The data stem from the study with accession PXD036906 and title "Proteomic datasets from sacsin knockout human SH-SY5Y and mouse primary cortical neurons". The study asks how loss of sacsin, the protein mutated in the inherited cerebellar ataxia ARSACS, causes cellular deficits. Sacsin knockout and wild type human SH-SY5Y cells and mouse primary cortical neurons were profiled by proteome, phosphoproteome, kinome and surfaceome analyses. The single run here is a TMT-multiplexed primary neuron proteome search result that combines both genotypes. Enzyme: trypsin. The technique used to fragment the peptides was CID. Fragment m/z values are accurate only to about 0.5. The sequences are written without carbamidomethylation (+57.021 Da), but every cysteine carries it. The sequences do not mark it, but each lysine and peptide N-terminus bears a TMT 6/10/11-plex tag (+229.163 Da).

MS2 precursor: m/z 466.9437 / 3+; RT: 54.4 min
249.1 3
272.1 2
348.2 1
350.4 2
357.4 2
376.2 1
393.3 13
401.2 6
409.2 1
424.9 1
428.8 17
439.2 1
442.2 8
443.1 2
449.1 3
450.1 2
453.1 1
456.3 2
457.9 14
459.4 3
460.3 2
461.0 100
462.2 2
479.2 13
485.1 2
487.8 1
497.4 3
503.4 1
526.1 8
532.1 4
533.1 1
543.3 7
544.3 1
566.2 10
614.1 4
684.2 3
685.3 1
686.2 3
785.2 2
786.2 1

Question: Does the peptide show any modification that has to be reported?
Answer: Modifications to report: none.

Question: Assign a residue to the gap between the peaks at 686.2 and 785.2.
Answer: Measured gap 99.0 versus residue mass 99.1: a match to valine (V).

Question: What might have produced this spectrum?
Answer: DLEVVATPVAR
Probability: 0.99
Other contenders: none close

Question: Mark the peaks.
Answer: 272.1 [y5²⁺], 357.4 [y7²⁺], 393.3 [b5²⁺], 428.8 [b6²⁺], 442.2 [y4], 443.1 [y4 isotope], 457.9 [b2], 461.0 [precursor-H2O³⁺], 479.2 [b7²⁺], 526.1 [y5-NH3], 543.3 [y5], 544.3 [y5 isotope], 614.1 [y6], 686.2 [b4], 785.2 [b5], 786.2 [b5 isotope]

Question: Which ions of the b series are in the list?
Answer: b2, b4, b5, b6 and b7.

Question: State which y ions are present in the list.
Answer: y4, y5, y6 and y7.